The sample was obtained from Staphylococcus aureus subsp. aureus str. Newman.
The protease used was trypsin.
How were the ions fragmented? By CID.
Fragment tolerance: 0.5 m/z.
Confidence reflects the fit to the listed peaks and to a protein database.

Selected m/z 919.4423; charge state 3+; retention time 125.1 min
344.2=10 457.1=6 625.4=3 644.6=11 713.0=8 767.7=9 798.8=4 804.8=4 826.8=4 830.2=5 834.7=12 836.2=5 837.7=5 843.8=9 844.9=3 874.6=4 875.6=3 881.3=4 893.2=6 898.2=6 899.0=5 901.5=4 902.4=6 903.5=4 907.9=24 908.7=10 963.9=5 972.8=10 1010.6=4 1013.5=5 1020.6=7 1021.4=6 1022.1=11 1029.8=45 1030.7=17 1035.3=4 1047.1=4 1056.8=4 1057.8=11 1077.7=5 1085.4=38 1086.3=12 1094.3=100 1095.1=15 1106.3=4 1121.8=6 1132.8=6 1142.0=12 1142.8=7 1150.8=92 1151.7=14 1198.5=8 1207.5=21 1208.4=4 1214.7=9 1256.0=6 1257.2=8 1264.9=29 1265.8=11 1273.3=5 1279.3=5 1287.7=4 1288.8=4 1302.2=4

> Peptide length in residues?
22 residues long.

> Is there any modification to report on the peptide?
Yes. On the peptide: a heavy SILAC label on K22.

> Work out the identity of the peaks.
y5: 625.4
y10: 1287.7
y10^2+: 644.6
y11^2+: 713.0
y13^2+: 834.7
y14^2+: 907.9
y15^2+: 972.8
y16^2+: 1029.8
y17^2+: 1094.3
y18^2+: 1150.8
y18^3+: 767.7
y19^2+: 1207.5
y20^2+: 1264.9
y20^3+: 843.8
b3: 344.2
b4: 457.1
b20^2+: 1273.3
b17-H2O^2+: 1057.8
y17-H2O^2+ or y17-NH3^2+: 1085.4
y19-NH3^2+ or y19-H2O^2+: 1198.5
y10 M+1: 1288.8

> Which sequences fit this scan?
1) DLDLLENEFNEHPEWHLHIYGK[Label:13C(6)15N(2)], 0.99

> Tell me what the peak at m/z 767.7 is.
That's y18^3+ at m/z 767.7, in other words the last 18 residues (LENEFNEHPEWHLHIYGK), charge 3+.

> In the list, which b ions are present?
b3, b4 and b20.

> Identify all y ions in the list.
y5, y10, y11, y13, y14, y15, y16, y17, y18, y19 and y20.

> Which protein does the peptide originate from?
N5-carboxyaminoimidazole ribonucleotide synthase (purK, Q99V32), residues 319 to 340.